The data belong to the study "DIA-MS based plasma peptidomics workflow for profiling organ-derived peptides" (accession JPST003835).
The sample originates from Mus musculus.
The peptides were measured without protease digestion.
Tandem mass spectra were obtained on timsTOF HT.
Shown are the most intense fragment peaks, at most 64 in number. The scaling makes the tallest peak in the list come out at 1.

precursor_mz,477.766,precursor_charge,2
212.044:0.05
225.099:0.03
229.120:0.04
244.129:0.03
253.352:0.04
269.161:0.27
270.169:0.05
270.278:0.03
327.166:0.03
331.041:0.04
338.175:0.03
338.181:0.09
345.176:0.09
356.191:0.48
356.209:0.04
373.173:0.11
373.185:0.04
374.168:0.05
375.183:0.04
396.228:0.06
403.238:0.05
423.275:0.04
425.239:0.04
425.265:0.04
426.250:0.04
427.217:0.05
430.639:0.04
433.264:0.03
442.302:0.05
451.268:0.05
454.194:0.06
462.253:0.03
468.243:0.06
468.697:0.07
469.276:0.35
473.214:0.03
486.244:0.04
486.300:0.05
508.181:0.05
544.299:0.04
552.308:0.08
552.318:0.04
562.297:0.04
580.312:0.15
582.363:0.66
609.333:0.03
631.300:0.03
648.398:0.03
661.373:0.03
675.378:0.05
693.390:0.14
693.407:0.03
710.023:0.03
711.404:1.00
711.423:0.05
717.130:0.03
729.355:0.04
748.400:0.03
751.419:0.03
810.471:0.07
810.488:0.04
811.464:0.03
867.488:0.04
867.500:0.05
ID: SGVEIISHL
How sure: 99%
Molecular formula: C42H71N11O14
Share of listed intensity explained: 63%
Backbone bonds with an ion: 7 of 8
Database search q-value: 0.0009
Stretches of unproven order: H8-L9
Peak assignments:
225.099 → int SH
229.120 → int VE
244.129 → b3
269.161 → y2
338.181 → y3-H2O
345.176 → a4
356.191 → y3
356.209 → y6²⁺
373.173 → b4
451.268 → y4-H2O
468.243 → b5-H2O
469.276 → y4
582.363 → y5
693.390 → y6-H2O
711.404 → y6
810.471 → y7
867.488 → y8